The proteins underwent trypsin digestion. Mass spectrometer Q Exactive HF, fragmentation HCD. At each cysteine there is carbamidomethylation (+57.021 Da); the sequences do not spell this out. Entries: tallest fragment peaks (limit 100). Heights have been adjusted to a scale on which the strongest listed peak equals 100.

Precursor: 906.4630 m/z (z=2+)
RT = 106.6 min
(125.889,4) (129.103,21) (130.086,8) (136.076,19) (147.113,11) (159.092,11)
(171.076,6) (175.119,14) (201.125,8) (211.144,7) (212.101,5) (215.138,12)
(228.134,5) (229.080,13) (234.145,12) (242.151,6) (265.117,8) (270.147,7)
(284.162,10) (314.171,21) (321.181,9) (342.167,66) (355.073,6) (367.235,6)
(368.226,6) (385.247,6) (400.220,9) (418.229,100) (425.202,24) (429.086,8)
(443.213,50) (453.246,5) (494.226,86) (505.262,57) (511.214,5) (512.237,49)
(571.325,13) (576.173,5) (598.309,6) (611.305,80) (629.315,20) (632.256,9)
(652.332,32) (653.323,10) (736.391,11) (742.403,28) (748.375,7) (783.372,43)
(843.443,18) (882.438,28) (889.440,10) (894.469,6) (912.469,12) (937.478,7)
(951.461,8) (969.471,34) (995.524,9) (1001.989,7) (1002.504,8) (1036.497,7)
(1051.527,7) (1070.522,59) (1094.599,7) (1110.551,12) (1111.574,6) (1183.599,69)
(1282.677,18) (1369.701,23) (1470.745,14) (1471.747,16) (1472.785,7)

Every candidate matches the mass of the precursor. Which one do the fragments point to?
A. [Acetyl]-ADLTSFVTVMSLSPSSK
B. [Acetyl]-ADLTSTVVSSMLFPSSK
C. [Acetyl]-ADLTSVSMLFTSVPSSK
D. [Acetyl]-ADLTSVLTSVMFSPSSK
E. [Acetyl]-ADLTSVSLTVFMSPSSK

Best fit: D
Matching b and y ions: 11 for A, 10 for B, 12 for C, 20 for D and 15 for E.

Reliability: confident
Assignments:
129.103 y1-H2O
130.086 y1-NH3
147.113 y1
215.138 int(LT)
229.080 b2
234.145 y2
314.171 a3
321.181 y3
342.167 b3
400.220 y4-H2O
418.229 y4
425.202 b4-H2O
443.213 b4
505.262 y5
512.237 b5-H2O
611.305 b6-H2O
629.315 b6
652.332 y6
742.403 b7
783.372 y7
843.443 b8
882.438 y8
912.469 b9-H2O
951.461 y9-H2O
969.471 y9
1070.522 y10
1183.599 y11
1282.677 y12
1369.701 y13
1470.745 y14
1471.747 y14 M+1